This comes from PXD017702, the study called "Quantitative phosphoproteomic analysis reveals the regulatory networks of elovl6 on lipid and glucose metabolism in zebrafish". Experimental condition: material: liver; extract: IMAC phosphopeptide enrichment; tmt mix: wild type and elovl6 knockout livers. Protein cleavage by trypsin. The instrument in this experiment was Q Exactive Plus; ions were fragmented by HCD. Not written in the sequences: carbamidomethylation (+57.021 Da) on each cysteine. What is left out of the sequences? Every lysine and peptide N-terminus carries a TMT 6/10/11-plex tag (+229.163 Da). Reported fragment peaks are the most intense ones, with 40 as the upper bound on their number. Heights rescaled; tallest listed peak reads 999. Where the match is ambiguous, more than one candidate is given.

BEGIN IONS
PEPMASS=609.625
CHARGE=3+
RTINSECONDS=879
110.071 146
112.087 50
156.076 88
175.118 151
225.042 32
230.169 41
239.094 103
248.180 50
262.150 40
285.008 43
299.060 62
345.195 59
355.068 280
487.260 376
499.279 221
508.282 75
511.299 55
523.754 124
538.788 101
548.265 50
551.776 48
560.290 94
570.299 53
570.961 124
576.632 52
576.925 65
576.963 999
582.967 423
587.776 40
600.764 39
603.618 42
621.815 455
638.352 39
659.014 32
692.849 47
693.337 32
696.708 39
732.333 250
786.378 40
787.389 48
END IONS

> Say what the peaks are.
112.09: imm. R-NH3, 175.12: y1, 230.17: intact tag, 262.15: y2, 345.20: b1, 487.26: y4, 499.28: y9-H3PO4(2+), 523.75: b8(2+), 548.27: y9(2+), 570.30: y5-H3PO4, 576.96: precursor-H3PO4(3+), 603.62: precursor-H2O(3+), 621.82: b10-H3PO4(2+), 692.85: y13-H3PO4(2+), 732.33: b5

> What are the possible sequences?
{"DQGSDTGRIT[Phospho]PQSR": "99%"}

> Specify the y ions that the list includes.
y1, y2, y4 and y9.

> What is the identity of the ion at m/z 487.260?
m/z 487.260 corresponds to y4, i.e. the last 4 residues (PQSR), charge 1+.